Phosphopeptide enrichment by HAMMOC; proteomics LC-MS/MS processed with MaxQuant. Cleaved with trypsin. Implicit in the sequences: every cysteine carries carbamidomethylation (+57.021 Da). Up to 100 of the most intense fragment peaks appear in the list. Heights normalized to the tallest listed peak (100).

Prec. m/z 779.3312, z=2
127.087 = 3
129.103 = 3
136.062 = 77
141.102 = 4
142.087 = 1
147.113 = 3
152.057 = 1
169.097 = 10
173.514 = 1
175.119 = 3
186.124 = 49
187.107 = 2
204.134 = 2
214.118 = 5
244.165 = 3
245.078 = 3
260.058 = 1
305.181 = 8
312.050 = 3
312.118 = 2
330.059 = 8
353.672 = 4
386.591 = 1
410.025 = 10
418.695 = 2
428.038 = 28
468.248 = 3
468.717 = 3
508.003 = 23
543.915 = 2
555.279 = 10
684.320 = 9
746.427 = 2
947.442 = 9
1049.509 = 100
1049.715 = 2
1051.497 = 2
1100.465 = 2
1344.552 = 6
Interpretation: NVDEDDSVESYTGK
How sure: 99%
Modifications: none | Formula: C63H96N16O30 | Mass error: +0.0 ppm | Matched intensity: 25% | Bonds covered: 8 of 13 | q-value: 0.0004 | Neutral mass: 1556.648 Da
Assigned peaks: 186.124 = a2 | 555.279 = y5 | 684.320 = y6 | 305.181 = y3 | 1344.552 = y12 | 214.118 = b2 | 129.103 = y1-H2O | 468.248 = y4 | 147.113 = y1 | 204.134 = y2 | 1100.465 = y10 | 187.107 = y2-NH3 | 312.118 = b3-NH3